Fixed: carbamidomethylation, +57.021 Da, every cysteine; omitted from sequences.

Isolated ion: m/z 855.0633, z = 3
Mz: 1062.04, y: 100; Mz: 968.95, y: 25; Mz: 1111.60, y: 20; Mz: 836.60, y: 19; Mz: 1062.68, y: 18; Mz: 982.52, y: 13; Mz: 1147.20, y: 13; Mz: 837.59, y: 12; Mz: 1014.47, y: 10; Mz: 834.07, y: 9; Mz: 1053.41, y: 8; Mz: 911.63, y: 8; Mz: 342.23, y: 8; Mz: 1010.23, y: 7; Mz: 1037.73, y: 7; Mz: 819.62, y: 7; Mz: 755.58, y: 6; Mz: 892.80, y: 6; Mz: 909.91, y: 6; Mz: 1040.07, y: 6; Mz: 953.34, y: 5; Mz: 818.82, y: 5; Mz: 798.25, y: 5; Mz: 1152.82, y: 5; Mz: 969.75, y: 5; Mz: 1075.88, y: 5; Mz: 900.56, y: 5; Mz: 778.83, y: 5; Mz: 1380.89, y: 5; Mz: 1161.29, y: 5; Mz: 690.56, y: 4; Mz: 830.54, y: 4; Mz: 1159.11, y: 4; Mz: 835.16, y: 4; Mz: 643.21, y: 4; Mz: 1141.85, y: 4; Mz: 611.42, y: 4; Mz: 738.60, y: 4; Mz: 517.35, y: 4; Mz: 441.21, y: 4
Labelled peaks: {"y5": 643.21, "y8 +AEG": 900.56, "y16^2+": 911.63, "y17^2+ +D": 968.95, "y18^2+ +W": 1062.04, "y19^2+ +V": 1111.60, "y20^2+ +A": 1147.20, "b3 +(+26.02)-EDA": 342.23, "b4 +V": 441.21}
Shortlist: {"(+26.02)-EDAVWDLTQVFADFAEGDFHPK": "35%", "anything else": "65%"}
Neutral mass: 2562.168 Da

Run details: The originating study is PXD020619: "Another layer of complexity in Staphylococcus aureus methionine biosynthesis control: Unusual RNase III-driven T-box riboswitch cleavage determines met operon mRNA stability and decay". The sample was obtained from Staphylococcus aureus subsp. aureus str. Newman. Peptides were generated by digestion with trypsin. MS2 resolution: low (0.5 m/z tolerance).